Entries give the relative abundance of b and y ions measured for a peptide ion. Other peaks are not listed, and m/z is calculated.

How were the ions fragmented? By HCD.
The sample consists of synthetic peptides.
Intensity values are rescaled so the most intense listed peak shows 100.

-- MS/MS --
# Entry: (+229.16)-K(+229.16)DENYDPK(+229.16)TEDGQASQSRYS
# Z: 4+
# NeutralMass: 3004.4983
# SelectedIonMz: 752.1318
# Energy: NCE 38
269.113	3 y2
294.218	4 b1^2
351.731	32 b2^2
416.252	10 b3^2
425.214	1 y3
473.274	11 b4^2
512.246	3 y4
554.806	6 b5^2
559.985	5 b8^3
587.428	2 b1
593.668	2 b9^3
612.319	100 b6^2
636.682	7 b10^3
640.305	3 y5
675.024	31 b11^3
694.032	3 b12^3
702.455	3 b2
727.337	7 y6
760.397	3 b14^3
789.407	3 b15^3
798.374	6 y7
832.094	2 b16^3
843.418	2 y13^2
891.945	57 y14^2
926.433	4 y8
949.458	2 y15^2
983.454	25 y9
1098.481	5 y10
1152.532	1 y18^2
1223.631	9 b6
1227.524	3 y11
1328.571	3 y12

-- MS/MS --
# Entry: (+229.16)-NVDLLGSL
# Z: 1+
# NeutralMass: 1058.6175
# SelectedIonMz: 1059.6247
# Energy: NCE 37
344.213	29 b1
443.282	11 b2
558.308	100 b3
671.393	27 b4
784.477	9 b5
841.498	5 b6
928.530	2 b7

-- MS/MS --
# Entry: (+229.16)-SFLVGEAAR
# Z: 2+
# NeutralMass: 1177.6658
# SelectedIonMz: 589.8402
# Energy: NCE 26
175.119	51 y1
317.193	74 y3
431.743	22 y8^2
464.271	16 b2
503.257	21 y5
577.355	32 b3
602.326	20 y6
676.423	42 b4
715.410	17 y7
862.487	100 b6
933.524	37 b7
1004.561	42 b8

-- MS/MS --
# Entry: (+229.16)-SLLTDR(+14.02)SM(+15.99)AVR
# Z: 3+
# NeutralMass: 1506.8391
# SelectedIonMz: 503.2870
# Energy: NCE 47
175.119	100 y1
274.187	11 y2
317.202	50 b1
345.224	27 y3
430.286	82 b2
465.285	9 b6^2
508.801	9 b7^2
543.370	38 b3
644.418	10 b4
759.445	40 b5

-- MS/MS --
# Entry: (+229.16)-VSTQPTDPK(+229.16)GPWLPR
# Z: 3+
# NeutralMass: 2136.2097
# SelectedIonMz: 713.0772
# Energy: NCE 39
175.119	7 y1
272.172	12 y2
329.239	20 b1
385.256	3 y3
416.271	12 b2
517.318	12 b3
541.837	2 y7^2
590.364	100 y8^2
645.377	22 b4
668.388	3 y5
698.401	2 y10^2
706.911	2 b9^2
725.409	6 y6
735.422	2 b10^2
746.927	3 y11^2
843.477	1 b6
876.988	1 b12^2
904.996	2 y14^2
958.504	16 b7
1179.720	5 y8

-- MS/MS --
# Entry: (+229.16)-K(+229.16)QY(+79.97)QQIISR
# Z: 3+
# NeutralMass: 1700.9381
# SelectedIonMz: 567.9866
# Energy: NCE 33
175.119	82 y1
262.151	46 y2
294.218	72 b1^2
358.247	27 b2^2
375.235	35 y3
479.762	28 b3^2
488.319	16 y4
543.791	35 b4^2
587.428	6 b1
607.820	100 b5^2
616.378	14 y5
664.362	90 b6^2
720.904	52 b7^2
744.436	8 y6
764.420	37 b8^2
987.466	5 y7
1115.525	6 y8

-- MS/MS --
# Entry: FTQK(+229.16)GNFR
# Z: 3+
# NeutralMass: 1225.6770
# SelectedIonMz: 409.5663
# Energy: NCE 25
175.119	4 y1
249.123	10 b2
322.187	3 y2
367.724	2 b4^2
425.758	46 y5^2
436.230	2 y3
489.788	100 y6^2
493.252	28 y4
540.312	64 y7^2

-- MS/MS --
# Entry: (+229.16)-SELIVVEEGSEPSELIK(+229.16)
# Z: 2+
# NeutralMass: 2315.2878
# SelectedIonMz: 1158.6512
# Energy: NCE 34
317.202	10 b1
376.276	74 y1
446.245	41 b2
489.360	26 y2
559.329	75 b3
602.444	25 y3
672.413	100 b4
731.486	7 y4
771.481	92 b5
818.518	4 y5
870.550	51 b6
915.571	75 y6
999.592	29 b7
1044.614	9 y7
1128.635	24 b8
1131.646	9 y8
1185.656	9 b9
1188.667	30 y9
1272.688	7 b10
1317.710	19 y10
1401.731	20 b11
1446.753	22 y11
1545.821	20 y12
1644.889	13 y13
1714.858	2 b14
1757.973	4 y14
1827.943	1 b15
1941.027	2 b16

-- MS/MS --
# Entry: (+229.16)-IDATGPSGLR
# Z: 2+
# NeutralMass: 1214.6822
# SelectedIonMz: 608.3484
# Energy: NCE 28
175.119	75 y1
343.254	50 b1
458.281	100 b2
529.309	25 y5
586.331	50 y6
630.366	25 b4
687.378	50 y7
758.416	100 y8
873.442	50 y9
928.494	25 b8

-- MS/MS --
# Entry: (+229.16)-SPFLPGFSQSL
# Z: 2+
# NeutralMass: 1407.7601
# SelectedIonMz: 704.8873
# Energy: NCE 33
132.102	4 y1
219.134	10 y2
317.202	9 b1
347.193	2 y3
434.225	2 y4
561.323	24 b3
674.407	100 b4
735.367	19 y7
828.482	18 b6
848.451	1 y8
975.550	14 b7
1062.582	7 b8
1190.641	3 b9

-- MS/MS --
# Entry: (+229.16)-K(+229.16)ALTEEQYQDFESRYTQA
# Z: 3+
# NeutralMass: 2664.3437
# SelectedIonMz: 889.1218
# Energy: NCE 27
501.323	25 b5^2
565.845	50 b6^2
629.874	100 b7^2
711.406	50 b8^2
725.358	25 y6
775.435	50 b9^2
832.948	75 b10^2
971.004	25 b12^2
1001.469	25 y8

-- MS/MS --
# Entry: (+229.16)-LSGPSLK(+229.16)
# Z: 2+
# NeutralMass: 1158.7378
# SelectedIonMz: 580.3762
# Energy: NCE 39
337.226	3 y4^2
343.254	93 b1
376.276	81 y1
430.286	56 b2
487.308	37 b3
489.360	25 y2
576.392	10 y3
584.361	4 b4
671.393	22 b5
673.445	44 y4
730.466	55 y5
784.477	17 b6
817.498	100 y6

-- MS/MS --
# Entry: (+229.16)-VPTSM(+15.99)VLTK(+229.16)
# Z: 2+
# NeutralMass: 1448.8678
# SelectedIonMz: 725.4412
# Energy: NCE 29
329.239	100 b1
376.276	9 y1
477.323	8 y2
527.339	2 b3
561.326	35 y8^2
590.407	7 y3
689.476	4 y4
836.511	2 y5
973.559	2 b7
1074.607	2 b8
1121.644	55 y8